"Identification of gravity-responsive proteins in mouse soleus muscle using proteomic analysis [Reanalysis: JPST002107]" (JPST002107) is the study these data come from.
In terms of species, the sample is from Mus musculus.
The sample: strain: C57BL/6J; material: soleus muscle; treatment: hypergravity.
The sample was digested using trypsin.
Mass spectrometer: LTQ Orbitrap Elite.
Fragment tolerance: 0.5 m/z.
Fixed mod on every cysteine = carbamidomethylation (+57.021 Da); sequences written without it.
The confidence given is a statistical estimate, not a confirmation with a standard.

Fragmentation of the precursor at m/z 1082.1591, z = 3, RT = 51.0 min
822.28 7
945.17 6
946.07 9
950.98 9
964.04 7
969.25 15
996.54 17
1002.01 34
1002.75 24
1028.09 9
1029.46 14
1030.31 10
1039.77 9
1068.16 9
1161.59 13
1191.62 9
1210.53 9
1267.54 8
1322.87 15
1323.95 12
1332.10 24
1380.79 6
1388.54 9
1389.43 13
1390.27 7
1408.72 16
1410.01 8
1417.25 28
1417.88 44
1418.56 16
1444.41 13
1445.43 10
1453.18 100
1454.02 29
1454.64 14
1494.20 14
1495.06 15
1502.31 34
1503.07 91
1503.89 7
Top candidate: none found
Neutral mass: 3243.455 Da